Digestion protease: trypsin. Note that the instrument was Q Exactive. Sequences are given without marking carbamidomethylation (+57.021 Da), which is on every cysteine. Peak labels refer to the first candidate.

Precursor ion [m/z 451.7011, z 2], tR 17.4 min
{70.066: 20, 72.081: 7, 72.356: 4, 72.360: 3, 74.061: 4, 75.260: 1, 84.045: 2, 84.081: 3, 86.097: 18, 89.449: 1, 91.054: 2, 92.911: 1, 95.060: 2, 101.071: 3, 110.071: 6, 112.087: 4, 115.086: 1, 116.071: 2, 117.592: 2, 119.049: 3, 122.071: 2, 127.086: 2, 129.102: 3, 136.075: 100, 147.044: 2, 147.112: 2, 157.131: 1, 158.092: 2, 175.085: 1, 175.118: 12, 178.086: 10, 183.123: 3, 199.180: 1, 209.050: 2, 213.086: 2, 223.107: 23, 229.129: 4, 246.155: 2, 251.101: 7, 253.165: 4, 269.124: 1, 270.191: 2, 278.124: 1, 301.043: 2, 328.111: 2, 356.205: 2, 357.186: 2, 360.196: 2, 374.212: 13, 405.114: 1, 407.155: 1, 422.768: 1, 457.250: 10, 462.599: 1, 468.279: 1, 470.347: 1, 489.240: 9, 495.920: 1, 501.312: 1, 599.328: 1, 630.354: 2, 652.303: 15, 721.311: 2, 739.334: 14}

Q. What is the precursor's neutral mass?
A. 901.388 Da, obtained as 2 × (m/z − 1.00728).

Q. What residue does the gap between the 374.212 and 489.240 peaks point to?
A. For a gap of 115.028, the match is aspartate (D), with residue mass 115.027.

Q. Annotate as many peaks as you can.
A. {"imm Q-NH3": 84.045, "imm Q": 101.071, "imm R-NH3": 112.087, "imm Y": 136.075, "y1-NH3": 158.092, "y1": 175.118, "a2": 223.107, "y2-NH3": 229.129, "y2": 246.155, "b2": 251.101, "y3-H2O": 356.205, "y3-NH3": 357.186, "y3": 374.212, "int YDQ": 407.155, "y4": 489.240, "y5": 652.303, "y6": 739.334}

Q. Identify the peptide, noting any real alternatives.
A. YSYDQAR, 0.99

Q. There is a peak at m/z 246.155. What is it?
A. The signal at m/z 246.155 is annotated y2: the last 2 residues (AR), charge 1+.

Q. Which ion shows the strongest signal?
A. m/z 136.075, ion imm Y, the immonium ion of tyrosine.